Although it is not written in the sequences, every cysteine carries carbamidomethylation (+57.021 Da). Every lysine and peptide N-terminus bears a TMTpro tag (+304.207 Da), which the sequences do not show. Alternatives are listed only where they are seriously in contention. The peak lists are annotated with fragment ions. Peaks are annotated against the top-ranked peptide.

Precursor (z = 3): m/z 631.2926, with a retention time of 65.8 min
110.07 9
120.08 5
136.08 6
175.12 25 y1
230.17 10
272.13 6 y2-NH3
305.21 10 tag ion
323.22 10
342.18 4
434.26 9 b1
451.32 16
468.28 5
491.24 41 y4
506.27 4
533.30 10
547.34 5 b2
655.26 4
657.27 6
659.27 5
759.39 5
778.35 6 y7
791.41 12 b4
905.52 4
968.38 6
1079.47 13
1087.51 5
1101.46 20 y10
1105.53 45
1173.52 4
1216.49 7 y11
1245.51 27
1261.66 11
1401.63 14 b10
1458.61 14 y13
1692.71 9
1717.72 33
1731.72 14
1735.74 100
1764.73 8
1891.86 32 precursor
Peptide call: ELEDATETADAMNR with a sodium ion in place of a proton (+21.982 Da); the site is not settled
P(correct): 0.90
Also possible: nothing close
Observed mass: 1890.856 Da

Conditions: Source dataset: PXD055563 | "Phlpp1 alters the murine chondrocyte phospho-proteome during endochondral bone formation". This sample is of Mus musculus origin. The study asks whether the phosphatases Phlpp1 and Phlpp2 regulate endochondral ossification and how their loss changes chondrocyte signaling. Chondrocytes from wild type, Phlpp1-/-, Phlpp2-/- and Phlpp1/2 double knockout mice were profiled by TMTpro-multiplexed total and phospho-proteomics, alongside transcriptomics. Sample conditions: material: chondrocytes; extract: total protein (unenriched); fraction: 03. Digested with trypsin. Mass spectrometer: Orbitrap Fusion Lumos.